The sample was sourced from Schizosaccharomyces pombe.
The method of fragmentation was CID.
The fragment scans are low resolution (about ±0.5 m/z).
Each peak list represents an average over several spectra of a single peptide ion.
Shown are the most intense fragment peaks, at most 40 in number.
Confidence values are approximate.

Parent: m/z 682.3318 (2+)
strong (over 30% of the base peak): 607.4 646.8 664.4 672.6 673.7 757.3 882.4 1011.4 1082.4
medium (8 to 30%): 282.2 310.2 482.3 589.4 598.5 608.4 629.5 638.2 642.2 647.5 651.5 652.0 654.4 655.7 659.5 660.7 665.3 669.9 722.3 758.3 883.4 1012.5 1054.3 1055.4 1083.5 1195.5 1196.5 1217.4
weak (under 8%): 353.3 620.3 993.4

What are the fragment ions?
y2 (310.2), y5 (607.4), y6 (722.3), y7 (882.4), y8 (1011.4), y9 (1082.4), y10 (1195.5), y10(2+) (598.5), y11(2+) (646.8), b3 (282.2), b4 (353.3), b5 (482.3), b6 (642.2), b7 (757.3), b11 (1217.4), y8-18 (993.4), y5-18 or y10-18(2+) (589.4), parent-18(2+) (673.7), y5 isotope (608.4), b7 isotope (758.3), y7 isotope (883.4), y8 isotope (1012.5), y9 isotope (1083.5), y10 isotope (1196.5)

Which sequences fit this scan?
APLAEC[Carbamidomethyl]DPTVYK (prob. 99%)

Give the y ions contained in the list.
y2, y5, y6, y7, y8, y9, y10 and y11.